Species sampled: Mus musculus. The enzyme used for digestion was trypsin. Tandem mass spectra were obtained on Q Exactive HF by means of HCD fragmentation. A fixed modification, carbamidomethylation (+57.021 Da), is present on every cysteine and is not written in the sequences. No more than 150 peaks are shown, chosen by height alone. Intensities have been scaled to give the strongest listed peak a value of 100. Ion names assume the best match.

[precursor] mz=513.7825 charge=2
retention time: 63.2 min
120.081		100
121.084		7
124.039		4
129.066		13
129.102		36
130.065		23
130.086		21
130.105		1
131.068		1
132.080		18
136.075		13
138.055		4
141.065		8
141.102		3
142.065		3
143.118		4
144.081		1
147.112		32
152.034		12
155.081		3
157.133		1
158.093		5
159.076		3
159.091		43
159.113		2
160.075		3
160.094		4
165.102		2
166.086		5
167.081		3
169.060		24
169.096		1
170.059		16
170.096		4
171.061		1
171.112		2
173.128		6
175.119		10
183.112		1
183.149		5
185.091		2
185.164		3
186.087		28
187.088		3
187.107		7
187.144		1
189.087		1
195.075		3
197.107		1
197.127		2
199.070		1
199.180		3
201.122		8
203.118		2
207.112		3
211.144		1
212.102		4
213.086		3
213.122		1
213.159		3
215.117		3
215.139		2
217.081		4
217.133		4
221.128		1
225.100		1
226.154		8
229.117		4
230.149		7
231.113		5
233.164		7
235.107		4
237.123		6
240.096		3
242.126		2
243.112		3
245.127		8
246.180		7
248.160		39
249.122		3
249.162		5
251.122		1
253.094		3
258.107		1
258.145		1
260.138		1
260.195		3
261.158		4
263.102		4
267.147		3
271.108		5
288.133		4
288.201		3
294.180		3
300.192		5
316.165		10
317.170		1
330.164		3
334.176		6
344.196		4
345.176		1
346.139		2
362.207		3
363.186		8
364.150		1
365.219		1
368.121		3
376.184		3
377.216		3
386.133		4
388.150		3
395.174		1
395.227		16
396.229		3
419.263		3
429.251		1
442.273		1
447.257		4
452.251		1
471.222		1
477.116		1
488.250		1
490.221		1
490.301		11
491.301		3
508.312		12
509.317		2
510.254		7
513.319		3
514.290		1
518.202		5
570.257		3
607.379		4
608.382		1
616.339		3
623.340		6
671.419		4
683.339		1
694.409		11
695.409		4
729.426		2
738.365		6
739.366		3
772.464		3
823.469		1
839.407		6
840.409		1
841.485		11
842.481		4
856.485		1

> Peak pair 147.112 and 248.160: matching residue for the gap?
The step is 101.048; threonine (T) has residue mass 101.048 and matches it.

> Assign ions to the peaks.
y1 +K = 147.11, y2 +T = 248.16, y3 +F = 395.23, y4 +L = 508.31, y5 +V = 607.38, y6 +S = 694.41, y7 +F = 841.49, b2 +GQ = 186.09, y1-H2O = 129.10, y1-NH3 = 130.09, y2-H2O = 230.15, y3-H2O = 377.22, y4-H2O = 490.30, y7-H2O = 823.47, b2-NH3 = 169.06, a2 = 158.09, int SVL = 300.19, int FSV-H2O = 316.17, int FSV = 334.18, int LFT-H2O = 344.20, int LFT = 362.21, int FSVL = 447.26, F immonium = 120.08, F immonium 13C = 121.08, y1-H2O 13C = 130.11, b2 13C = 187.09, y2 13C = 249.16, int FSV-H2O 13C = 317.17, y3 13C = 396.23, y4-H2O 13C = 491.30, y4 13C = 509.32, y5 13C = 608.38, y6 13C = 695.41, y7 13C = 842.48

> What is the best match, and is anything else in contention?
GQFSVLFTK
How sure: confident

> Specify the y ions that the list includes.
y1, y2, y3, y4, y5, y6 and y7.